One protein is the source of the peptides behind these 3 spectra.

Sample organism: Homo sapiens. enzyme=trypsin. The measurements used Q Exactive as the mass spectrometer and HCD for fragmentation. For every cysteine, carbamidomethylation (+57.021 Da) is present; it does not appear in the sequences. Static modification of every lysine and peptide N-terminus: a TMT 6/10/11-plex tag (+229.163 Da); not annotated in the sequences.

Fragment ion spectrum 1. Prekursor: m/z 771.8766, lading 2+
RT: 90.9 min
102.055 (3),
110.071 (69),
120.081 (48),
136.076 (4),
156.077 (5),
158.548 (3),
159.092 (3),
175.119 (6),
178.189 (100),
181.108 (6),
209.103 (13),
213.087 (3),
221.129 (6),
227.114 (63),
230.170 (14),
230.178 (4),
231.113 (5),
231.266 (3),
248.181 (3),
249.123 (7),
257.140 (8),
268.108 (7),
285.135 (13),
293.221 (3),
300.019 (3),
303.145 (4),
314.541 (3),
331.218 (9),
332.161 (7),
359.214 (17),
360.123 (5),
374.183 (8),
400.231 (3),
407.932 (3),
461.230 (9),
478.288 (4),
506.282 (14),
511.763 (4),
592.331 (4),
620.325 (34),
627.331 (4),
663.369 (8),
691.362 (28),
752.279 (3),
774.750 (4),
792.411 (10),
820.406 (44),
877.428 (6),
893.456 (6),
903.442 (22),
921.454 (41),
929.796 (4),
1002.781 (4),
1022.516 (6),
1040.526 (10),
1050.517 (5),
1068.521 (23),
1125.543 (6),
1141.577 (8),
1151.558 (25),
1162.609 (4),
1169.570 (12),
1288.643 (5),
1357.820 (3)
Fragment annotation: 227.114: y2, 374.183: y3, 359.214: b1, 506.282: b2, 620.325: b3, 691.362: b4, 820.406: b5, 921.454: b6, 1068.521: b7, 1169.570: b8, 209.103: y2-H2O, 903.442: b6-H2O, 1050.517: b7-H2O, 1151.558: b8-H2O, 331.218: a1, 478.288: a2, 592.331: a3, 663.369: a4, 792.411: a5, 893.456: a6, 1040.526: a7, 1141.577: a8, 221.129: internal TF-CO, 231.113: internal TF-H2O, 249.123: internal TF, 257.140: internal FH-CO, 285.135: internal FH, 102.055: imm E, 110.071: imm H, 120.081: imm F, 230.170: tag ion
Suggested sequence: EFNAETFTFHA, probability 0.99

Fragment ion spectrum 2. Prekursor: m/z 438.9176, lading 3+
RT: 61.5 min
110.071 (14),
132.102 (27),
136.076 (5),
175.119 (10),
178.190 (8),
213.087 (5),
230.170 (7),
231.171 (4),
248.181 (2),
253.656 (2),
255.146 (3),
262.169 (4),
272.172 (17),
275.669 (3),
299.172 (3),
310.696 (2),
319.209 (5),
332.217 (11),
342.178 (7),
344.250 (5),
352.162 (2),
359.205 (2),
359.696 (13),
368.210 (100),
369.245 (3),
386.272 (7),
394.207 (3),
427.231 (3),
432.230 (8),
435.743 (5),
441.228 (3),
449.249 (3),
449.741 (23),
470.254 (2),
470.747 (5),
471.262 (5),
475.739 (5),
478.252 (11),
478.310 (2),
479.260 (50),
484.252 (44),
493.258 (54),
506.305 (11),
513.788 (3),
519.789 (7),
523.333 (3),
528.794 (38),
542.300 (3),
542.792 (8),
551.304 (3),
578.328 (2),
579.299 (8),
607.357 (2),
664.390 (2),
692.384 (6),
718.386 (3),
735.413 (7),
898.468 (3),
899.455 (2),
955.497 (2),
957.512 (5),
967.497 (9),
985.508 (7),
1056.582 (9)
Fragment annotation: 132.102: y1, 231.171: y2, 386.272: b1, 523.333: b2, 262.169: b2²⁺, 310.696: b3²⁺, 735.413: b4, 368.210: b4²⁺, 898.468: b5, 449.741: b5²⁺, 985.508: b6, 493.258: b6²⁺, 542.792: b7²⁺, 506.305: b2-NH3, 253.656: b2-NH3²⁺, 718.386: b4-NH3, 359.205: b4-H2O²⁺, 359.696: b4-NH3²⁺, 441.228: b5-NH3²⁺, 967.497: b6-H2O, 484.252: b6-H2O²⁺, 957.512: a6, 213.087: internal PD, 110.071: imm H, 136.076: imm Y, 230.170: tag ion
Suggested sequence: RHPDYSVVL, probability 0.99

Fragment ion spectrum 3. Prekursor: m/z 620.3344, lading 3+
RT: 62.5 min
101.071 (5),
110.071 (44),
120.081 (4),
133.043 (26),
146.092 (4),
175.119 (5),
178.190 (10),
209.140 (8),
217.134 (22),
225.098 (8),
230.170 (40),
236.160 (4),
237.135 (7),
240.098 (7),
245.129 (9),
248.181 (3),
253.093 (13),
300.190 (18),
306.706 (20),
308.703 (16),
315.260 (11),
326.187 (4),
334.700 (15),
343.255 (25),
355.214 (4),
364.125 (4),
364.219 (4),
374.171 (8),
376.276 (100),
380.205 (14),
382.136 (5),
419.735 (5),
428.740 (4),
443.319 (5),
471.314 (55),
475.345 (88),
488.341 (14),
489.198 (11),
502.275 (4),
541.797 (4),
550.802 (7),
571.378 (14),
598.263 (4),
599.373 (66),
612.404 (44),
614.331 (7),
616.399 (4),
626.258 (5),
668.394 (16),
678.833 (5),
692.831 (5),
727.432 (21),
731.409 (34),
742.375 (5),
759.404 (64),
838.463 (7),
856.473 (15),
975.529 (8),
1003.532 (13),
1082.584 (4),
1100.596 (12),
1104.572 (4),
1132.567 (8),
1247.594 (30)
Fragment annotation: 376.276: y1, 475.345: y2, 612.404: y3, 306.706: y3²⁺, 727.432: y4, 364.219: y4²⁺, 856.473: y5, 428.740: y5²⁺, 502.275: y6²⁺, 1100.596: y7, 550.802: y7²⁺, 343.255: b1, 471.314: b2, 599.373: b3, 759.404: b4, 1003.532: b6, 1132.567: b7, 1247.594: b8, 692.831: b9²⁺, 355.214: y4-H2O²⁺, 838.463: y5-H2O, 419.735: y5-H2O²⁺, 1082.584: y7-H2O, 541.797: y7-H2O²⁺, 315.260: a1, 443.319: a2, 571.378: a3, 731.409: a4, 975.529: a6, 1104.572: a7, 614.331: precursor-H2O³⁺, 209.140: internal HV-CO, 217.134: internal PF-CO, 225.098: internal DH-CO, 237.135: internal HV, 245.129: internal PF, 253.093: internal DH, 364.125: internal EDH-H2O, 374.171: internal PFE, 382.136: internal EDH, 489.198: internal PFED, 626.258: internal PFEDH, 101.071: imm Q, 110.071: imm H, 120.081: imm F, 133.043: imm C(cam), 230.170: tag ion
Suggested sequence: LQQCPFEDHVK, probability 0.99

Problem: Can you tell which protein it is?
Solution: Albumin (ALB, P02768).

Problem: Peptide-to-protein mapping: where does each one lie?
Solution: LQQCPFEDHVK (55-65), RHPDYSVVL (361-369), EFNAETFTFHA (525-535).

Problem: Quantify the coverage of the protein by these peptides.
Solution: Residue count: 31 covered of 609 total (5%).